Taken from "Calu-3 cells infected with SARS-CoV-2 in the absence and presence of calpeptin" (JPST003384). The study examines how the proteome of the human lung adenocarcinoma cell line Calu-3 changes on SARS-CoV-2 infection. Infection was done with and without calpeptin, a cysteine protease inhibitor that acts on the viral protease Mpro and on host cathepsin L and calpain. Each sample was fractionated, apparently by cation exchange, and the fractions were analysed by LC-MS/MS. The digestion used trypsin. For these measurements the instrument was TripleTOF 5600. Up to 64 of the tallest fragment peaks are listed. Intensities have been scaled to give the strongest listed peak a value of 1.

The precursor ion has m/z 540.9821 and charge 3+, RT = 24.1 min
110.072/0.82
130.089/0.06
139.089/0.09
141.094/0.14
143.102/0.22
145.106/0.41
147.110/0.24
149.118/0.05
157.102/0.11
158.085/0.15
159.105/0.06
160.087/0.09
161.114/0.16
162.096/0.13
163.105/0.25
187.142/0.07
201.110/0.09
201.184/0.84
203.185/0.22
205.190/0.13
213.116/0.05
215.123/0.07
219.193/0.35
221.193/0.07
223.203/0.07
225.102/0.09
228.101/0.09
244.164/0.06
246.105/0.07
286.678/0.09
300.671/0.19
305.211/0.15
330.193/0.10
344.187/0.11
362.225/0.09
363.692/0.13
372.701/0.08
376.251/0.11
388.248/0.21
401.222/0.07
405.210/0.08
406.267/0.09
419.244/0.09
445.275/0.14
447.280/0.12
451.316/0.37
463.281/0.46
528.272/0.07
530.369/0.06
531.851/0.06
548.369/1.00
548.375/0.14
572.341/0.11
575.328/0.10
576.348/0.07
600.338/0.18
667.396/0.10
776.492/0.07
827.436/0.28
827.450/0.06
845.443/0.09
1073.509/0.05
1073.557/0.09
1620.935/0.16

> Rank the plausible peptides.
[+304.2054]-TGHSGTLDPK[+304.2054], 0.90

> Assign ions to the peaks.
110.072 immonium H, 300.671 b3^2, 305.211 whole tag, 344.187 b4^2, 363.692 b5-18^2, 372.701 b5^2, 406.267 b1, 445.275 b2-18, 451.316 y1, 463.281 b2, 528.272 b8-18^2, 548.369 y2, 572.341 a3, 600.338 b3, 776.492 y4, 827.436 b6-18, 845.443 b6, 1073.557 b8

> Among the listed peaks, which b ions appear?
b1, b2, b3, b4, b5, b6 and b8.

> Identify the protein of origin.
H/ACA ribonucleoprotein complex subunit DKC1 (DKC1, O60832), residues 118 to 127.

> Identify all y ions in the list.
y1, y2 and y4.